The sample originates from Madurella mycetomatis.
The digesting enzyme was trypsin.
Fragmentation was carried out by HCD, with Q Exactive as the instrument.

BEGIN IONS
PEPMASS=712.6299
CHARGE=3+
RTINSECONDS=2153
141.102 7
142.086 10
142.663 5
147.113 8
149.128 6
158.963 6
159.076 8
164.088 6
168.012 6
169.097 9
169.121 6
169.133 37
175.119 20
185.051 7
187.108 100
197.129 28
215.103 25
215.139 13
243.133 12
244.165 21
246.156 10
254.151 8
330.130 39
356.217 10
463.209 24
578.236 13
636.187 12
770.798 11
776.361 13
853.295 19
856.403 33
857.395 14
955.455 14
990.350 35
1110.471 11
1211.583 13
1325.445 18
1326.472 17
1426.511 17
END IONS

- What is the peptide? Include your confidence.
  DVDAPVITGYDHC(+57.02)DDC(+57.02)QR - firm

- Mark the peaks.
  141.102,internal AP-CO
159.076,internal TG
169.097,internal AP
169.133,internal PV-CO
175.119,y1
187.108,a2
197.129,internal PV
215.103,b2
215.139,internal IT
330.130,b3
463.209,y3
578.236,y4
853.295,y6
990.350,y7
1426.511,y11